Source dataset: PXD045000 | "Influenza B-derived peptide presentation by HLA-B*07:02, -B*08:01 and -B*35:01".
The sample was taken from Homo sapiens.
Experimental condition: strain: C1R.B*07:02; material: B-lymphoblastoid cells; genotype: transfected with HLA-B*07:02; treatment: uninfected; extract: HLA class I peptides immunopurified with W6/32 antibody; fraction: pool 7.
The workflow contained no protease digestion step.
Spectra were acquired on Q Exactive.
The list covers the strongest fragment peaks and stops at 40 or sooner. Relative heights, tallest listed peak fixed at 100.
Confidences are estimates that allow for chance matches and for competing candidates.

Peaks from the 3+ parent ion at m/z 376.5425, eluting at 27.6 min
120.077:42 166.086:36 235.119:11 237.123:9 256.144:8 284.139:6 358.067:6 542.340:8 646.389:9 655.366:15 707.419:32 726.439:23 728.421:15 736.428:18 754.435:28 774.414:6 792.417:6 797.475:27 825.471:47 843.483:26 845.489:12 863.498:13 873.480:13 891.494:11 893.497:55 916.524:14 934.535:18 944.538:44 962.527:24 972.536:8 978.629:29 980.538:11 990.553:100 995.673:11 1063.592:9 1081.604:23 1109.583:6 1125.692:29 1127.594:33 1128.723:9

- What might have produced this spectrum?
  {"HPWSRKVAF": "99%"}

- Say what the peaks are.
  990.553 y8; 893.497 y7; 166.086 y1; 707.419 y6; 754.435 internal-PWSRKV; 962.527 b8; 934.535 a8; 655.366 internal-PWSRK; 863.498 a7; 873.480 b7-H2O; 235.119 b2; 891.494 b7; 237.123 y2; 256.144 internal-PW-CO; 972.536 y8-H2O; 774.414 b6-H2O; 284.139 internal-PW

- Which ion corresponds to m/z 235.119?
  m/z: 235.119 | Ion: b2 | Description: the first 2 residues (HP), charge 1+

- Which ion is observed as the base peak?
  That peak, m/z 990.553, is y8: the last 8 residues (PWSRKVAF), charge 1+.